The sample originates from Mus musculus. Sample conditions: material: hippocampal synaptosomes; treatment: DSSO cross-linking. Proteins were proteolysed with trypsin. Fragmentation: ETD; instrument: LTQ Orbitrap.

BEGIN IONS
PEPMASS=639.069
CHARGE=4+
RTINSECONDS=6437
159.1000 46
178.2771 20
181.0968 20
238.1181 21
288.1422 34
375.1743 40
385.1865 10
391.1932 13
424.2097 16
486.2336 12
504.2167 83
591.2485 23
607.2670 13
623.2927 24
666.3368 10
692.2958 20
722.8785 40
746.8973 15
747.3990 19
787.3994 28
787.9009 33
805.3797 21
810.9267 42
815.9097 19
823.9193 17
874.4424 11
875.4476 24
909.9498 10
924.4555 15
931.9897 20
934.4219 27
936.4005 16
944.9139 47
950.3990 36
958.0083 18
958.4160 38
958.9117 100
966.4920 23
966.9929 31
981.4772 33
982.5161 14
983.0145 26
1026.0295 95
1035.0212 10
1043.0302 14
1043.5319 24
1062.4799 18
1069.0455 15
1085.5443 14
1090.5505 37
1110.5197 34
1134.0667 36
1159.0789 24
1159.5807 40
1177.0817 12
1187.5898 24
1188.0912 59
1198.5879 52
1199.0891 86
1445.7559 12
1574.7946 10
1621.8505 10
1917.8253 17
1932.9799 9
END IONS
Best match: YGFTHLSTGELLRQELTSESER
Probability correct: 99%
Chemical formula: C110H173N31O39
Calculated monoisotopic mass: 2552.2507 Da
Matched intensity: 77%
Bonds covered: 19 of 21
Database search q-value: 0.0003
Species: Mus musculus
Neutral mass: 2552.247 Da
Fragment assignments:
m/z 159.10: z1
m/z 181.10: c1
m/z 238.12: c2
m/z 288.14: z2
m/z 375.17: z3
m/z 385.19: c3
m/z 391.19: y3
m/z 486.23: c4
m/z 504.22: z4
m/z 591.25: z5
m/z 607.27: y5
m/z 623.29: c5
m/z 666.34: z11++
m/z 692.30: z6
m/z 722.88: z12++
m/z 746.90: c13++
m/z 747.40: c13++ M+1
m/z 787.40: z13++
m/z 787.90: z13++ M+1
m/z 805.38: z7
m/z 810.93: c14++
m/z 815.91: z14++
m/z 875.45: c15++
m/z 909.95: z16++
m/z 924.46: c8
m/z 931.99: c16++
m/z 934.42: z8
m/z 966.49: z17++
m/z 966.99: z17++ M+1
m/z 981.48: c9
m/z 982.52: c17++
m/z 983.01: c17++ M+1
m/z 1026.03: c18++
m/z 1035.02: z18++
m/z 1062.48: z9
m/z 1085.54: z19++
m/z 1090.55: c19++
m/z 1110.52: c10
m/z 1134.07: c20++
m/z 1159.08: z20++
m/z 1159.58: z20++ M+1
m/z 1187.59: z21++
m/z 1188.09: z21++ M+1
m/z 1198.59: c21++
m/z 1199.09: c21++ M+1
m/z 1445.76: z12+H
m/z 1574.79: z13+H
m/z 1932.98: z17+H